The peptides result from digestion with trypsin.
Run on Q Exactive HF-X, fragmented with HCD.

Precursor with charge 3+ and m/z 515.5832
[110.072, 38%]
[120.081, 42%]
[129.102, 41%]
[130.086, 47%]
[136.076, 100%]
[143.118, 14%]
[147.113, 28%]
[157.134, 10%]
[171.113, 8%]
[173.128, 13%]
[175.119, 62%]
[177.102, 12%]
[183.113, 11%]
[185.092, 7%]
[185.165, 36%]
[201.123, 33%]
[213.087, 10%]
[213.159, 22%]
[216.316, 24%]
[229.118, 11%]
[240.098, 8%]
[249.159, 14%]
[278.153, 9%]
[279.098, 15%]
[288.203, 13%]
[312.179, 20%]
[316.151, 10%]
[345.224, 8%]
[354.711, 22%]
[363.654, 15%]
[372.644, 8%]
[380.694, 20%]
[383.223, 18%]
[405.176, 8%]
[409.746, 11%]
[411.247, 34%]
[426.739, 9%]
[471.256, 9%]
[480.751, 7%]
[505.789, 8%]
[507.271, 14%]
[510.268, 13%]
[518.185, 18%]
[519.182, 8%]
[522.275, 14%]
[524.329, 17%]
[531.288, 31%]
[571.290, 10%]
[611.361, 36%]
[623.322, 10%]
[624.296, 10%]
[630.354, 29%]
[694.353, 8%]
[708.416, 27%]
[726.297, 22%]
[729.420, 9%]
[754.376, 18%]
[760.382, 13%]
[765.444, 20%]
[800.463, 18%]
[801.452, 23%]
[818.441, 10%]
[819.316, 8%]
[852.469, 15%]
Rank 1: no confident match
Observed mass: 1543.728 Da